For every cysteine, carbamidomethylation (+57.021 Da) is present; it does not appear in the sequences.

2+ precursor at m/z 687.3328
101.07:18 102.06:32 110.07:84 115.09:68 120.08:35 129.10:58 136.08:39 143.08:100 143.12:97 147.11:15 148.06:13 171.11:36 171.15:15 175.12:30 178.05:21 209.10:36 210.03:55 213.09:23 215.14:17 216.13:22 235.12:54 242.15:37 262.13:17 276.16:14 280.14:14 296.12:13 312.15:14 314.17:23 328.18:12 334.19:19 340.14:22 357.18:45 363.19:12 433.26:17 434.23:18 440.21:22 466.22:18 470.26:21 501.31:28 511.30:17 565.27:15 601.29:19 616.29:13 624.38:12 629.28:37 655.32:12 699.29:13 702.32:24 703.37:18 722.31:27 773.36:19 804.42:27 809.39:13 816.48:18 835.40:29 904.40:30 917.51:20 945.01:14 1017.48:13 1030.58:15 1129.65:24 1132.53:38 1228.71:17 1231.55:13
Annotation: imm(E) = 102.06, imm(H) = 110.07, a1+ = 115.09, b1+ = 143.08, y1+ = 148.06, b2+ = 242.15, y2+ = 276.16, int VDL = 328.18, int MAH = 340.14, b3+ = 357.18, y3+ = 363.19, y4+ = 434.23, b4+ = 470.26, y5+ = 565.27, y11++ = 616.29, y6+ = 702.32, y7+ = 773.36, b7+ = 809.39, y8+ = 904.40, y9+ = 1017.48, y10+ = 1132.53
Suggested sequence: (+43.01)-VVDLMAHMASKE (prob. 90%)
Theoretical neutral mass: 1372.6479 Da
Matched intensity: 37%
Backbone bonds with an ion: 11 of 11
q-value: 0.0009
Protein: Glyceraldehyde-3-phosphate dehydrogenase (GAPDH, P04406)
Residues: 324-335
Taxon: Homo sapiens
Measured neutral mass: 1372.651 Da
Stretches of unproven order: none

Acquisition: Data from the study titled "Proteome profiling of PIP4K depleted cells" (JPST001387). Sample source (organism): Homo sapiens. Experimental condition: strain: U2OS; material: cells. Proteolysis was carried out with trypsin. The mass spectrometer was Q Exactive.